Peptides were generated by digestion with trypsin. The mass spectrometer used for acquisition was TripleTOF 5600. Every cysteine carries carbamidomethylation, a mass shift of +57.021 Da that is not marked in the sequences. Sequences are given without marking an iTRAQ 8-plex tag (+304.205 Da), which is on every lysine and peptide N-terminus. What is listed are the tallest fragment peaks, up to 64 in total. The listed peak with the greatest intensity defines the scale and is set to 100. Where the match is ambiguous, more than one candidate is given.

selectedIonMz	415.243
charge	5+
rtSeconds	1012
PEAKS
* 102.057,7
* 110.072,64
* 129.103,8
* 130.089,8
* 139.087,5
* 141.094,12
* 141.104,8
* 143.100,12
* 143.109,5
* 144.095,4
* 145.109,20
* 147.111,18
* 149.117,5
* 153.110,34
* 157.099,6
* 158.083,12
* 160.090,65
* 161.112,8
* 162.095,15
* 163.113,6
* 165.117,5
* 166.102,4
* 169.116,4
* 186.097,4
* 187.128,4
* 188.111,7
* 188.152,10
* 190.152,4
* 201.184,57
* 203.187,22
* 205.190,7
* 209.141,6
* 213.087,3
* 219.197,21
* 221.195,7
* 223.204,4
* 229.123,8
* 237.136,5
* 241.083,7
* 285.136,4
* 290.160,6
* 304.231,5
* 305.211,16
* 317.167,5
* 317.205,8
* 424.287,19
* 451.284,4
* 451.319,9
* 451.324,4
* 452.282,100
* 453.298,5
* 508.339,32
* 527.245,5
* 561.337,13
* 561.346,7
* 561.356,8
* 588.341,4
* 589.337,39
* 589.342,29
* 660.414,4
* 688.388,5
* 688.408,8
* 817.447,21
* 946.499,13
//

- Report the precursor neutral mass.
  First m/z − 1.00728, then × 5: 2071.179 Da.

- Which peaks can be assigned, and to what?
  451.319: y1; 508.339: y2; 452.282: b1; 589.342: b2; 688.408: b3; 817.447: b4; 946.499: b5; 424.287: a1; 561.346: a2; 660.414: a3; 102.057: imm(E); 110.072: imm(H); 305.211: cleaved tag

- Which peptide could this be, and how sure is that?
  FHVEEEGKGK (0.99)

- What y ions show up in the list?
  y1 and y2.

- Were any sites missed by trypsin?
  Missed cleavages: 1; C-terminal to K8.

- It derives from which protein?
  Phosphoglycerate kinase 1 (Pgk1, P09411), residues 124 to 133 (shared; other genes: 1).